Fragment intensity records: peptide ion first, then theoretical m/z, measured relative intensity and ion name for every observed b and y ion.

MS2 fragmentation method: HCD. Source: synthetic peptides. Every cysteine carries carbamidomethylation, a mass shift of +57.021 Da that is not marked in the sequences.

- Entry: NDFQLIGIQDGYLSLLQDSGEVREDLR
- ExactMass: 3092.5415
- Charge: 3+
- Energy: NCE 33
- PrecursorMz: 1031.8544
peak_mz   RA        annotation
175.119   148       y1
230.077   316       b2
288.203   999       y2
377.146   348       b3
394.225   7         y6++
403.230   36        y3
505.204   262       b4
530.773   62        y9++
532.273   31        y4
588.286   18        y10++
618.288   206       b5
652.315   12        y11++
708.857   16        y12++
731.372   30        b6
765.400   20        y13++
787.442   55        y6
788.394   20        b7
808.916   37        y14++
865.458   26        y15++
975.500   521       y17++
1033.013  111       y18++
1060.538  250       y9
1097.043  128       y19++
1153.585  90        y20++
1175.565  27        y10
1182.095  592       y21++
1238.638  295       y22++
1295.180  144       y23++
1303.624  23        y11
1359.209  37        y24++
1416.708  25        y12
1616.824  16        y14
END

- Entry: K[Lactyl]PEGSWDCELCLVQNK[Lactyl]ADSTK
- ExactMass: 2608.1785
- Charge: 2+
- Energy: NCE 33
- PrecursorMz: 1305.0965
peak_mz   RA        annotation
147.113   796       y1
298.176   706       b2
335.193   804       y3
427.219   931       b3
450.219   999       y4
521.257   973       y5
721.373   620       y6
835.416   561       y7
963.474   734       y8
END

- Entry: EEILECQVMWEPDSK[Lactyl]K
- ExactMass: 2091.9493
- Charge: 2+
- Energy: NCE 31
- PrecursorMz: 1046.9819
peak_mz   RA        annotation
147.113   86        y1
259.092   325       b2
347.229   122       y2
372.177   306       b3
434.261   345       y3
485.261   117       b4
549.288   19        y4
596.289   36        y9++
614.303   126       b5
646.341   999       y5
775.383   383       y6
961.463   417       y7
1001.461  12        b8
1092.503  417       y8
1191.571  329       y9
1318.581  10        b10
1319.630  101       y10
1659.703  16        b13
END

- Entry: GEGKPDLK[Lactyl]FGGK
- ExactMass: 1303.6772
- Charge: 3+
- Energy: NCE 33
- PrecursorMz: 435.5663
peak_mz   RA        annotation
131.081   57        y3++
147.113   370       y1
187.071   276       b2
204.134   261       y2
204.616   34        y4++
244.093   17        b3
261.156   669       y3
304.674   33        y5++
361.216   12        y6++
372.188   37        b4
408.224   999       y4
467.256   434       y8++
469.241   13        b5
531.303   22        y9++
559.814   31        y10++
584.267   100       b6
608.340   346       y5
697.352   86        b7
721.424   264       y6
836.451   292       y7
897.468   27        b8
933.504   850       y8
END